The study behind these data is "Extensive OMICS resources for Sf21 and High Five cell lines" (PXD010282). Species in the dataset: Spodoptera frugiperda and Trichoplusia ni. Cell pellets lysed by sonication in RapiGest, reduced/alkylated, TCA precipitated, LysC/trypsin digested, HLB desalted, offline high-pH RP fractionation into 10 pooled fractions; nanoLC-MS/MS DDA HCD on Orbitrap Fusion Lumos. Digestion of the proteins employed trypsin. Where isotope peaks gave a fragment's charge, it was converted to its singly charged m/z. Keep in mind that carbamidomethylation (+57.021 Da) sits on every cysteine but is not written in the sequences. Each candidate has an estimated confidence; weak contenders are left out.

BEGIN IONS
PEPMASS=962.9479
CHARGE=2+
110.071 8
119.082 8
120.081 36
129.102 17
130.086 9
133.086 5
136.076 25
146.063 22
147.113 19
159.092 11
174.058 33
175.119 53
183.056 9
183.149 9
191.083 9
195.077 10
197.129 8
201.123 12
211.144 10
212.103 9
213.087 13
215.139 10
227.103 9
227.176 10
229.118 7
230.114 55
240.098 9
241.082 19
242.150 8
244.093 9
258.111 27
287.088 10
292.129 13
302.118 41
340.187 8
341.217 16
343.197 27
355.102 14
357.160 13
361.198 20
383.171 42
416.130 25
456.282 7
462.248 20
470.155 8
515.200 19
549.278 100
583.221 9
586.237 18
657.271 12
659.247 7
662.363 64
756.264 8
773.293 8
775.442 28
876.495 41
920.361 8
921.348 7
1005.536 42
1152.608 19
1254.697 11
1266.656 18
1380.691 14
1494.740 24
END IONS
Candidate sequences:
1. (+42.01)-MQENNNFETIISTWR [99%]
Modifications: acetylation on the N-terminus
Formula: C83H125N23O28S
Bond coverage: 14 of 14
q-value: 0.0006
Protein: Uncharacterized protein LOC118263676 isoform X2 (LOC118263676, A0A9R0CWK1)
Residues the ladder does not order: none
Fragment annotation: 120.081 imm. F; 146.063 a1; 159.092 imm. W; 174.058 b1; 175.119 y1; 197.129 internal-TI-H2O; 201.123 internal-IS; 215.139 internal-TI; 227.176 internal-II; 230.114 internal-QE-CO; 240.098 internal-QE-H2O; 244.093 internal-EN; 258.111 internal-QE; 302.118 b2; 361.198 y2; 462.248 y3; 549.278 y4; 659.247 b5; 662.363 y5; 756.264 b6-NH3; 773.293 b6; 775.442 y6; 876.495 y7; 920.361 b7; 1005.536 y8; 1152.608 y9; 1266.656 y10; 1380.691 y11; 1494.740 y12